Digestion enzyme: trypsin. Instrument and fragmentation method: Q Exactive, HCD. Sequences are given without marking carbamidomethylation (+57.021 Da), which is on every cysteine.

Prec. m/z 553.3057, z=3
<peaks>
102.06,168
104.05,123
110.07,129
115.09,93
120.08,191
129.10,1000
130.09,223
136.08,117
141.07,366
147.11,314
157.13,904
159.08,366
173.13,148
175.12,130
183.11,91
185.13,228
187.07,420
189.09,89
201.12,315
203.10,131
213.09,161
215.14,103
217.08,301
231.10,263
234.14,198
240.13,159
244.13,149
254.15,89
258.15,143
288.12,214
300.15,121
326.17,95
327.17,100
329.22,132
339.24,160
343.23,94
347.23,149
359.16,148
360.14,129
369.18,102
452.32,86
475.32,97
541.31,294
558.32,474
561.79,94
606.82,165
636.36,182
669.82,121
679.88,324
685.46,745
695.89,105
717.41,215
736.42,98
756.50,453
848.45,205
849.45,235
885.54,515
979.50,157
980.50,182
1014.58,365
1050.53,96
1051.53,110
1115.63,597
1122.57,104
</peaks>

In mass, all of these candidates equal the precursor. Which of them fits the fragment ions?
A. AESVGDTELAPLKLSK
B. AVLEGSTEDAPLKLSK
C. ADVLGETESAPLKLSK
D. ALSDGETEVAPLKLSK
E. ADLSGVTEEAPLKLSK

Choice E (ADLSGVTEEAPLKLSK). How many b and y ions match? 9 for A, 7 for B, 9 for C, 9 for D and 16 for E.

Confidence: 0.99
Assigned peaks:
102.06  Imm-E
129.10  y1-H2O
130.09  y1-NH3
147.11  y1
159.08  a2
173.13  internal LS-CO
183.11  internal LS-H2O
187.07  b2
201.12  internal LS
203.10  internal TE-CO
213.09  internal TE-H2O
231.10  internal TE
234.14  y2
240.13  internal LSG-H2O
244.13  internal SGV
258.15  internal LSG
300.15  b3
329.22  y3-H2O
339.24  internal PLK
343.23  y6^2
347.23  y3
360.14  internal TEE
369.18  b4-H2O
452.32  internal PLKL
475.32  y4
558.32  y10^2
636.36  y12^2
679.88  y13^2
685.46  y6
736.42  y14^2
756.50  y7
885.54  y8
1014.58  y9
1115.63  y10